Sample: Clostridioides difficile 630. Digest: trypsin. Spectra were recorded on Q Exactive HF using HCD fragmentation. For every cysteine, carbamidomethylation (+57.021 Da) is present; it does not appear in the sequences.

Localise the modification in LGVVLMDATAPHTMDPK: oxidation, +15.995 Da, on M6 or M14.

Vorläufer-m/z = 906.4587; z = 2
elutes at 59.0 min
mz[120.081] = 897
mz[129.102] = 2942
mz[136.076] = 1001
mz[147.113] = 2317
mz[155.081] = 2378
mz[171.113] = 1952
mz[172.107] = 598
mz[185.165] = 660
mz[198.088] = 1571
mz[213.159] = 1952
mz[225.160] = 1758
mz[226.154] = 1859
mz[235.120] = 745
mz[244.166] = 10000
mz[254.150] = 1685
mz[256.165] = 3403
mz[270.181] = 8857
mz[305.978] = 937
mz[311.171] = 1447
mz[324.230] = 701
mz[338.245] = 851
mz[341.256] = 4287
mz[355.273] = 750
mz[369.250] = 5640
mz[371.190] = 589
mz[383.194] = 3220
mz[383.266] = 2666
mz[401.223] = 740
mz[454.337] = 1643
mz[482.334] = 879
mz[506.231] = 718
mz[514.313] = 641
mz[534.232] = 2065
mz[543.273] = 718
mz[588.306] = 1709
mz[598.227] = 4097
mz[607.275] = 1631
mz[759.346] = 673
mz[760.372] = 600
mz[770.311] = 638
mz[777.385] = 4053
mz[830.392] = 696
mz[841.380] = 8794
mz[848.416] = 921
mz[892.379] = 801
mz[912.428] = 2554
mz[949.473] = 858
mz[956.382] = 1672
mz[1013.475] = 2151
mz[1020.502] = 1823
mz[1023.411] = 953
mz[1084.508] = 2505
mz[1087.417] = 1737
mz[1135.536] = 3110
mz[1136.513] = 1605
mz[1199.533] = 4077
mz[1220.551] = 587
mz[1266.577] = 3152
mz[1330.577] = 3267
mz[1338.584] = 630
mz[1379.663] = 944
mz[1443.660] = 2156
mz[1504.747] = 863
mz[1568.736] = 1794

The ion evidence from y7 at 841.380, y8 at 912.428 and y11 at 1199.533 matches a modified M14 and not a modification on M6. LGVVLMDATAPHTM[Oxidation]DPK, modified at M14.

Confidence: 0.99
Fragment ions: {"y2": 244.166, "b3": 270.181, "y7": 841.380, "b4": 369.250, "a4": 341.256, "internal-PHTM[Oxidation]D": 598.227, "y11": 1199.533, "y7-CH4SO": 777.385, "internal-GVV": 256.165, "y12": 1330.577, "y12-CH4SO": 1266.577, "y11-CH4SO": 1135.536, "y1-H2O": 129.102, "y8": 912.428, "y10": 1084.508, "y1": 147.113, "y13": 1443.660, "y9": 1013.475, "b2": 171.113, "internal-VL": 213.159, "y2-H2O": 226.154, "b15": 1568.736, "a5": 454.337, "y5": 607.275, "y13-CH4SO": 1379.663, "b5": 482.334, "b15-CH4SO": 1504.747, "y9-CH4SO": 949.473, "internal-PH": 235.120, "y4": 506.231, "internal-VL-CO": 185.165}